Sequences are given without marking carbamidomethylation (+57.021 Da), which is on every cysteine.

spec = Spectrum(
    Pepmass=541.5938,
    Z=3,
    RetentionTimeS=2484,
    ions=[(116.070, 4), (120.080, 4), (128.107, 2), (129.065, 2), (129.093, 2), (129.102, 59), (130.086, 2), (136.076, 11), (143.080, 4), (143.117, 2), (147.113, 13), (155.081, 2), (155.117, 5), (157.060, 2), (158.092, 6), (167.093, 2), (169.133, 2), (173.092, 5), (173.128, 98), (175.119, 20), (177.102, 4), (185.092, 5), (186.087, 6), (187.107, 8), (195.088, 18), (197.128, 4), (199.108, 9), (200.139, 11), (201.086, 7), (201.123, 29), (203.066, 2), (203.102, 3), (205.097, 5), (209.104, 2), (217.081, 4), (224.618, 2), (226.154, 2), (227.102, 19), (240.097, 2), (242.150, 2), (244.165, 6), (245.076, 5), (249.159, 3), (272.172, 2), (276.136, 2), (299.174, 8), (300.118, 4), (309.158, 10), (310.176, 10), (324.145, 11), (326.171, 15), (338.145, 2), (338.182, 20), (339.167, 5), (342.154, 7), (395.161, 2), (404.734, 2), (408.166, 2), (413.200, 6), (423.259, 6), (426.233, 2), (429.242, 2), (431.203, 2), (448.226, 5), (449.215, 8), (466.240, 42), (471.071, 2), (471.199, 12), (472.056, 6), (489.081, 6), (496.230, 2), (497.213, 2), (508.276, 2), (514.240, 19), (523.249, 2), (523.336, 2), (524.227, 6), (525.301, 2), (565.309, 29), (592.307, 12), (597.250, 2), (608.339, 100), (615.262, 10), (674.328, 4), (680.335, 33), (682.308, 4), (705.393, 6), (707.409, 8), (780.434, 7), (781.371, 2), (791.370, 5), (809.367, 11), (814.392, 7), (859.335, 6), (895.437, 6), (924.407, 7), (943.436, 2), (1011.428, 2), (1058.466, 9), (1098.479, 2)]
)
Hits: {"AKPEVSSDEDVQYR": "99%"}
Precursor error: +0.7 ppm; Backbone bonds with an ion: 11 of 13; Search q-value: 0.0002; Peptide ends: one end was not made by the enzyme; Residues whose order the peaks leave open: A1-K2, P3-E4
Labelled peaks: 136.076 imm Y | 158.092 y1-NH3 | 175.119 y1 | 200.139 b2 | 326.171 internal PEV | 338.182 y2 | 413.200 internal PEVS | 426.233 b4 | 448.226 y3-H2O | 449.215 y3-NH3 | 466.240 y3 | 497.213 y8-H2O++ | 508.276 b5-NH3 | 525.301 b5 | 565.309 y4 | 615.262 internal PEVSSD | 680.335 y5 | 791.370 y6-H2O | 814.392 b8 | 924.407 y7 | 943.436 b9 | 1011.428 y8 | 1058.466 b10

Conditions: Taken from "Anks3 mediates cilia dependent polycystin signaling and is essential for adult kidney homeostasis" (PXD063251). Sample source (organism): Mus musculus. Experimental condition: strain: Pkd1 flox/flox; Pax8rtTA; TetOCre; material: primary kidney cell culture; extract: anti-Anks3 immunoprecipitate, 75 kDa gel band. The digestion used trypsin. Instrument of acquisition: Q Exactive Plus.